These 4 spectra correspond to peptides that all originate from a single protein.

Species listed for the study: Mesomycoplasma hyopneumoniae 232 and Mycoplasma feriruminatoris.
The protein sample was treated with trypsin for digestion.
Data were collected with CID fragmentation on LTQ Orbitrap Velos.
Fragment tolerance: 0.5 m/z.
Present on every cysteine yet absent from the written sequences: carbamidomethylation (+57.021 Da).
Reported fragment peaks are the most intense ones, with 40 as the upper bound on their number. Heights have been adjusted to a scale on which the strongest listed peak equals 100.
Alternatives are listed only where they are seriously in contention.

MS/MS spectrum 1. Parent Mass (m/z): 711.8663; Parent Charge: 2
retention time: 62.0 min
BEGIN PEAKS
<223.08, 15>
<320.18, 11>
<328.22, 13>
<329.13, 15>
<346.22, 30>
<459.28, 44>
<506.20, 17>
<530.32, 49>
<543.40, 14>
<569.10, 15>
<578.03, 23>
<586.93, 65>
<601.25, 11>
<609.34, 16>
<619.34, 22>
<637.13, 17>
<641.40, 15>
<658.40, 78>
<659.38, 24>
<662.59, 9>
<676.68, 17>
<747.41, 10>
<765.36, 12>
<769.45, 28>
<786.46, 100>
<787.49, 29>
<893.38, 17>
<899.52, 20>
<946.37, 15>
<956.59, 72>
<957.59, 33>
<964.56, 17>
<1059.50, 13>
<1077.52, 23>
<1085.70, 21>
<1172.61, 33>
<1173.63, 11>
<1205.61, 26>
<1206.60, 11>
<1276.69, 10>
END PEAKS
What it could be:
  SYSEGLQQALQAK [0.99]
Matched peaks:
BEGIN PEAKS
<223.08, 15> a2
<320.18, 11> b3-H2O
<328.22, 13> y3-H2O
<329.13, 15> y3-NH3
<346.22, 30> y3
<459.28, 44> y4
<506.20, 17> b5-H2O
<530.32, 49> y5
<543.40, 14> y10²⁺
<569.10, 15> ?
<578.03, 23> y11-H2O²⁺
<586.93, 65> y11²⁺
<601.25, 11> ?
<609.34, 16> a6
<619.34, 22> b6-H2O
<637.13, 17> ?
<641.40, 15> y6-NH3
<658.40, 78> y6
<659.38, 24> y6 isotope
<662.59, 9> ?
<676.68, 17> ?
<747.41, 10> b7-H2O
<765.36, 12> b7
<769.45, 28> y7-NH3
<786.46, 100> y7
<787.49, 29> y7 isotope
<893.38, 17> b8
<899.52, 20> y8
<946.37, 15> b9-H2O
<956.59, 72> y9
<957.59, 33> y9 isotope
<964.56, 17> b9
<1059.50, 13> b10-H2O
<1077.52, 23> b10
<1085.70, 21> y10
<1172.61, 33> y11
<1173.63, 11> y11 isotope
<1205.61, 26> b11
<1206.60, 11> b11 isotope
<1276.69, 10> b12
END PEAKS

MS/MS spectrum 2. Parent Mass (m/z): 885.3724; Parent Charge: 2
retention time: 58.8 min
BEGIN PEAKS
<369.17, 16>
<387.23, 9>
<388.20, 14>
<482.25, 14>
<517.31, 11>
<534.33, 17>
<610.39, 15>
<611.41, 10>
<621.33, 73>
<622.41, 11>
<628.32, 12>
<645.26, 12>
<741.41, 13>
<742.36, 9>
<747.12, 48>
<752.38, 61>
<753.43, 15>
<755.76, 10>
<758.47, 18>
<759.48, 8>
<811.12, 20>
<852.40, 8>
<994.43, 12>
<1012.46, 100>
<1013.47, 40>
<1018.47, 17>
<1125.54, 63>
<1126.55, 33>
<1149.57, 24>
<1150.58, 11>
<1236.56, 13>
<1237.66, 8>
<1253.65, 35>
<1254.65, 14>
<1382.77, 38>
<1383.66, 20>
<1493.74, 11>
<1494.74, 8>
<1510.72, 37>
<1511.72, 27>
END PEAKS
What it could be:
  MQQEQLEMMSEEEK [0.99]
Matched peaks:
BEGIN PEAKS
<369.17, 16> ?
<387.23, 9> y3-H2O
<388.20, 14> b3
<482.25, 14> ?
<517.31, 11> b4
<534.33, 17> y4
<610.39, 15> ?
<611.41, 10> ?
<621.33, 73> y5
<622.41, 11> y5 isotope
<628.32, 12> b5-NH3
<645.26, 12> b5
<741.41, 13> b6-NH3
<742.36, 9> ?
<747.12, 48> y12-H2O²⁺
<752.38, 61> y6
<753.43, 15> y6 isotope
<755.76, 10> y12²⁺
<758.47, 18> b6
<759.48, 8> b6 isotope
<811.12, 20> y13-H2O²⁺
<852.40, 8> ?
<994.43, 12> y8-H2O
<1012.46, 100> y8
<1013.47, 40> y8 isotope
<1018.47, 17> b8
<1125.54, 63> y9
<1126.55, 33> y9 isotope
<1149.57, 24> b9
<1150.58, 11> b9 isotope
<1236.56, 13> b10
<1237.66, 8> b10 isotope
<1253.65, 35> y10
<1254.65, 14> y10 isotope
<1382.77, 38> y11
<1383.66, 20> y11 isotope
<1493.74, 11> y12-NH3
<1494.74, 8> ?
<1510.72, 37> y12
<1511.72, 27> y12 isotope
END PEAKS

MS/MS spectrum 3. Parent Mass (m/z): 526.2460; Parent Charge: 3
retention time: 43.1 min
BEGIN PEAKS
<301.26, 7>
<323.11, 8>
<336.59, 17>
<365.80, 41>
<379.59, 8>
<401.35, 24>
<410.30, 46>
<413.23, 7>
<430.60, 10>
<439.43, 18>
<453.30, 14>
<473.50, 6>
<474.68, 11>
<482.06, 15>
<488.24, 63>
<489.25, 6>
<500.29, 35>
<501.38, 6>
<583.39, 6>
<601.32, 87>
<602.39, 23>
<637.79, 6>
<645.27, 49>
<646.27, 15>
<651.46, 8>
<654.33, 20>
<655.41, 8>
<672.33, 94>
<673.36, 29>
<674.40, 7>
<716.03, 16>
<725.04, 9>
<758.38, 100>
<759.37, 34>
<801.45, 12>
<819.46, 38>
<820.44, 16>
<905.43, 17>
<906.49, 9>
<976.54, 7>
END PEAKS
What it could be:
  DERDEIFATSHEK [0.99]
Matched peaks:
BEGIN PEAKS
<301.26, 7> y5²⁺
<323.11, 8> b5²⁺
<336.59, 17> y6²⁺
<365.80, 41> ?
<379.59, 8> b6²⁺
<401.35, 24> b3 or y7-H2O²⁺
<410.30, 46> y7²⁺
<413.23, 7> y3
<430.60, 10> ?
<439.43, 18> ?
<453.30, 14> b7²⁺
<473.50, 6> ?
<474.68, 11> ?
<482.06, 15> ?
<488.24, 63> y12³⁺ or a4
<489.25, 6> ?
<500.29, 35> y4
<501.38, 6> y4 isotope
<583.39, 6> ?
<601.32, 87> y5
<602.39, 23> y5 isotope
<637.79, 6> ?
<645.27, 49> b5
<646.27, 15> b5 isotope
<651.46, 8> b11²⁺
<654.33, 20> y6-H2O
<655.41, 8> y6-H2O isotope
<672.33, 94> y6
<673.36, 29> y6 isotope
<674.40, 7> ?
<716.03, 16> b12²⁺
<725.04, 9> ?
<758.38, 100> b6
<759.37, 34> b6 isotope
<801.45, 12> y7-H2O
<819.46, 38> y7
<820.44, 16> y7 isotope
<905.43, 17> b7
<906.49, 9> b7 isotope
<976.54, 7> b8
END PEAKS

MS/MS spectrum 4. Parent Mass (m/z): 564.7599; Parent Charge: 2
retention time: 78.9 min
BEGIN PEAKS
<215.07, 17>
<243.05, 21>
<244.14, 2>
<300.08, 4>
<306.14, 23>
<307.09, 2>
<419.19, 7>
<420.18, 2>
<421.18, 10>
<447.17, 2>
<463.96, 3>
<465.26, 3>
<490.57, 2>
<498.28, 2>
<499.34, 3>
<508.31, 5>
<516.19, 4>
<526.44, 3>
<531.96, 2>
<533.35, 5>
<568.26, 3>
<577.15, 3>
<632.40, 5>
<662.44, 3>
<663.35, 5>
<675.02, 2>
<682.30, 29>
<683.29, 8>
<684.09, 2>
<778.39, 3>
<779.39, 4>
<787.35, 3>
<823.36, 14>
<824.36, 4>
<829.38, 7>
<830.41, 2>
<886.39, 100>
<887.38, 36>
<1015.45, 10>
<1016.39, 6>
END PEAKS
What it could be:
  IEGFNFDMR [0.99]
Matched peaks:
BEGIN PEAKS
<215.07, 17> a2
<243.05, 21> b2
<244.14, 2> ?
<300.08, 4> b3
<306.14, 23> y2
<307.09, 2> ?
<419.19, 7> a4
<420.18, 2> ?
<421.18, 10> y3
<447.17, 2> b4
<463.96, 3> ?
<465.26, 3> ?
<490.57, 2> ?
<498.28, 2> ?
<499.34, 3> ?
<508.31, 5> y8²⁺
<516.19, 4> ?
<526.44, 3> ?
<531.96, 2> ?
<533.35, 5> a5
<568.26, 3> y4
<577.15, 3> ?
<632.40, 5> ?
<662.44, 3> ?
<663.35, 5> ?
<675.02, 2> ?
<682.30, 29> y5
<683.29, 8> y5 isotope
<684.09, 2> ?
<778.39, 3> ?
<779.39, 4> ?
<787.35, 3> ?
<823.36, 14> b7
<824.36, 4> b7 isotope
<829.38, 7> y6
<830.41, 2> y6 isotope
<886.39, 100> y7
<887.38, 36> y7 isotope
<1015.45, 10> y8
<1016.39, 6> y8 isotope
END PEAKS

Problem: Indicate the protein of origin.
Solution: Protein translocase subunit SecA (secA, Q601A7, Mesomycoplasma hyopneumoniae).

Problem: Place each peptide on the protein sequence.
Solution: SYSEGLQQALQAK (325-337), DERDEIFATSHEK (399-411), IEGFNFDMR (579-587), MQQEQLEMMSEEEK (880-893).

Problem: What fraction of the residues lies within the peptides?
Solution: The peptides cover 49 of the 983 residues, i.e. 5%.